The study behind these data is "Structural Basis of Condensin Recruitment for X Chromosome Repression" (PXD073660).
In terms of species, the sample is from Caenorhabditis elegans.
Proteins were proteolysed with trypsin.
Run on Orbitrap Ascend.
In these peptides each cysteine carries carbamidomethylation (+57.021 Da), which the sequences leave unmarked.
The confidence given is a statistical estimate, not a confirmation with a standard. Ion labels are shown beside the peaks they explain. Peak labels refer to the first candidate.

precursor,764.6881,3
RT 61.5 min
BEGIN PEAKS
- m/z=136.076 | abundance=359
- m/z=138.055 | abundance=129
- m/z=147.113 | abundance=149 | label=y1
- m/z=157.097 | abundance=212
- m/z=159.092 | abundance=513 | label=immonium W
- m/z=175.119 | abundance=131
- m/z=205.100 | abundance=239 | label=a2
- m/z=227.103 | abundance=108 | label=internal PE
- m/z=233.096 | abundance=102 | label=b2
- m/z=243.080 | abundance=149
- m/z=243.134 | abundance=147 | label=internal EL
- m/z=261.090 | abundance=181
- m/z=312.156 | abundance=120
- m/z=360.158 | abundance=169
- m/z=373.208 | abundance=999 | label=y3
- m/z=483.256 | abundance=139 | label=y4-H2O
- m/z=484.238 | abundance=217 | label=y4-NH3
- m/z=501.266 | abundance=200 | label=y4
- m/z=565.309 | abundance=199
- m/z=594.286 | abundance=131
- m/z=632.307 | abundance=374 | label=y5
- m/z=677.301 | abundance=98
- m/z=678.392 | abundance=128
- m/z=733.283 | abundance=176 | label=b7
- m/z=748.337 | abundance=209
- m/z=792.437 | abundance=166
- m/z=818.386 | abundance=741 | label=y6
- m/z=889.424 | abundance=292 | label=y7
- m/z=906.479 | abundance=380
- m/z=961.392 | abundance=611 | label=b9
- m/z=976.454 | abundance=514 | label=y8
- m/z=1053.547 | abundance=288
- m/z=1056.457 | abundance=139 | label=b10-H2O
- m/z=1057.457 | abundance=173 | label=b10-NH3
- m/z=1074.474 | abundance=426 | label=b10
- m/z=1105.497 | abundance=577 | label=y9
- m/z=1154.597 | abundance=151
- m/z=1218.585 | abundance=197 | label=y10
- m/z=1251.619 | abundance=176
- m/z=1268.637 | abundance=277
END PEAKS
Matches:
1. TMADNAELDIIESAWMQPEK | 0.99
Modified residues: none | Formula: C98H154N24O35S2 | Calculated mass: 2291.0450 Da | Error: -1.1 ppm | Intensity explained: 66% | Bonds covered: 12 of 19 | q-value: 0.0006 | Source protein: Chromosome condensation protein dpy-27 (dpy-27, P48996) | Residues: 1045-1064 | Species: Caenorhabditis elegans